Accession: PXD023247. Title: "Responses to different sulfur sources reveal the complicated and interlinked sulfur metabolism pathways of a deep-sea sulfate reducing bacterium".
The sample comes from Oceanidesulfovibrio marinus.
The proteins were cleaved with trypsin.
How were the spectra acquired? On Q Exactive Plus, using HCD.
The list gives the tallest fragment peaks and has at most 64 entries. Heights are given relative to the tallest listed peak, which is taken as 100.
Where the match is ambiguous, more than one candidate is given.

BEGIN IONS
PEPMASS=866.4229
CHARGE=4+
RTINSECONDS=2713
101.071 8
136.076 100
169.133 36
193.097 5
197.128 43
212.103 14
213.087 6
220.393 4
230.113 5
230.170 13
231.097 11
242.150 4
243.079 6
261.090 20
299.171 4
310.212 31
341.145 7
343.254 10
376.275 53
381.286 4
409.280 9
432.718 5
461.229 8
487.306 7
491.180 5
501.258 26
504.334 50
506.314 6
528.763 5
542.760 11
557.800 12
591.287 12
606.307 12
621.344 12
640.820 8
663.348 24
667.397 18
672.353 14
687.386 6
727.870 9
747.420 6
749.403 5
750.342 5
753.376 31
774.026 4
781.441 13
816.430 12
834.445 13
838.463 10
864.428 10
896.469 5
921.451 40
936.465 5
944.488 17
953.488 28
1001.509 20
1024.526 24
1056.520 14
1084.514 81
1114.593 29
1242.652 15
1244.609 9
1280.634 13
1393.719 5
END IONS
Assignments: 136.076 [imm(Y)] | 1084.514 [b7] | 376.275 [y1] | 504.334 [y2] | 197.128 [int PV] | 921.451 [b6] | 169.133 [int PV-28] | 310.212 [int PVL] | 953.488 [y6] | 1024.526 [y7] | 667.397 [y3] | 1056.520 [a7] | 1280.634 [b9] | 230.170 [cleaved tag] | 781.441 [y4] | 621.344 [b3] | 343.254 [b1] | 864.428 [b5] | 1244.609 [y9] | 409.280 [int PVLV] | 101.071 [imm(Q)] | 487.306 [y2-17] | 506.314 [b2] | 749.403 [b4] | 896.469 [y5] | 1393.719 [b10] | 936.465 [y6-17]
First choice: (+229.16)-IYDQDGYPVLVSYGQSGM(+15.99)GYAGDNYQK(+229.16) - 99%
Modifications: a TMT 6/10/11-plex tag on the N-terminus, oxidation on M18 and a TMT 6/10/11-plex tag on K27; Formula: C149[13C]8H230N34[15N]2O50S; Error: +3.9 ppm; Intensity explained: 61%; Backbone bonds with an ion: 17 of 26; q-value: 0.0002; Source protein: DUF6844 domain-containing protein (E8L03_15725, A0ABX6NI89); Measured neutral mass: 3461.662 Da